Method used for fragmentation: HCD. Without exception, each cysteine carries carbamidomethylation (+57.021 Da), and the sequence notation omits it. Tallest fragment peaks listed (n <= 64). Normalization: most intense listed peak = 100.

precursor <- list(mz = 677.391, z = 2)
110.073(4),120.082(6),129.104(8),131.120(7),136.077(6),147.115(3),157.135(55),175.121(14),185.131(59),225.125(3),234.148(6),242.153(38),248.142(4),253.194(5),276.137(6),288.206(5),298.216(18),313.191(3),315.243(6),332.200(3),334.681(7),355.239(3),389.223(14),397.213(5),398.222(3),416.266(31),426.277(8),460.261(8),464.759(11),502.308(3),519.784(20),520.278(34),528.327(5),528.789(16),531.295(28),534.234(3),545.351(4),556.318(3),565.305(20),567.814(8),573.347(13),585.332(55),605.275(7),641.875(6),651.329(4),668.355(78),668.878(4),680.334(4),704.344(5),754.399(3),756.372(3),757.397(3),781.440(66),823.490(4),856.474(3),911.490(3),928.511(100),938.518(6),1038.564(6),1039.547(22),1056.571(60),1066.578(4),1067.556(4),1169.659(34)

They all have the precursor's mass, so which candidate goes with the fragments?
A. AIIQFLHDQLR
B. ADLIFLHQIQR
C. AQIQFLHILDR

A

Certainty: high, 99%
Assignments:
m/z 110.073: imm H
m/z 120.082: imm F
m/z 157.135: a2
m/z 175.121: y1
m/z 185.131: b2
m/z 242.153: IQ internal
m/z 248.142: QF-CO internal
m/z 276.137: QF internal
m/z 288.206: y2
m/z 298.216: b3
m/z 334.681: y5++
m/z 355.239: IIQ internal
m/z 389.223: IQF internal
m/z 398.222: FLH internal
m/z 416.266: y3
m/z 426.277: b4
m/z 464.759: y7++
m/z 502.308: IIQF internal
m/z 519.784: y8-H2O++
m/z 520.278: y8-NH3++
m/z 528.789: y8++
m/z 531.295: y4
m/z 545.351: a5
m/z 556.318: b5-NH3
m/z 573.347: b5
m/z 585.332: y9++
m/z 641.875: y10++
m/z 651.329: y5-NH3
m/z 668.355: y5
m/z 668.878: p-NH3++
m/z 781.440: y6
m/z 823.490: b7
m/z 911.490: y7-NH3
m/z 928.511: y7
m/z 938.518: b8
m/z 1038.564: y8-H2O
m/z 1039.547: y8-NH3
m/z 1056.571: y8
m/z 1066.578: b9
m/z 1169.659: y9